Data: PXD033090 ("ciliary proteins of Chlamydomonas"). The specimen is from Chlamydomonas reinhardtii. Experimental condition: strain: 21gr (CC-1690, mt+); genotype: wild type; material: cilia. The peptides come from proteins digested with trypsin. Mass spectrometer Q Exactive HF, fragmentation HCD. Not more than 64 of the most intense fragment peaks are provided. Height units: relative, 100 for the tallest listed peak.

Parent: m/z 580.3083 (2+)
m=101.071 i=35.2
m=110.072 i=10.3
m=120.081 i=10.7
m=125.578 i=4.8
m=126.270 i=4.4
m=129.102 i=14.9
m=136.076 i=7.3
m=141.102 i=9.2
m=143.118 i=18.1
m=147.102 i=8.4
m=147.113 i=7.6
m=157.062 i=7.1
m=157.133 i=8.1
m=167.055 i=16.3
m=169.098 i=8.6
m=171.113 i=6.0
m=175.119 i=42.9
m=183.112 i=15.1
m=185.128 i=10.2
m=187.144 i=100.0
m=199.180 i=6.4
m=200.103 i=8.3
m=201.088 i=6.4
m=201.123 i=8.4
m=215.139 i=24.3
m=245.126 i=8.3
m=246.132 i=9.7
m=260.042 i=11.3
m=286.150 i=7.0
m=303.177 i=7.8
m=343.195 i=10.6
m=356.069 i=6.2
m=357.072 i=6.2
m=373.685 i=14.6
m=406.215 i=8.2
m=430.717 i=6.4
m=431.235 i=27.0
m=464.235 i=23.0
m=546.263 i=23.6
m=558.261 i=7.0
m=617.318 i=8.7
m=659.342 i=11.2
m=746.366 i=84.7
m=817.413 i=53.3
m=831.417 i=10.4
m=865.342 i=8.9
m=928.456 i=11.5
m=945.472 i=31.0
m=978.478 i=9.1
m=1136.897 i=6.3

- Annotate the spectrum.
  175.119 (y1 +R), 303.177 (y2 +Q), 431.235 (y3 +Q), 546.263 (y4 +D), 659.342 (y5 +L), 746.366 (y6 +S), 817.413 (y7 +A), 945.472 (y8 +Q), 215.139 (b2 +TL), 343.195 (b3 +Q), 286.150 (y2-NH3), 928.456 (y8-NH3), 464.235 (y8-H2O++), 187.144 (a2), 183.112 (int. SL-H2O), 200.103 (int. QA), 201.123 (int. SL), 101.071 (Imm-Q)

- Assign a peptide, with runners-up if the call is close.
  TLQASLDQQR, 99%

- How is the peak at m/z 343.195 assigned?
  The ion at m/z 343.195 is b3, corresponding to the first 3 residues (TLQ), charge 1+.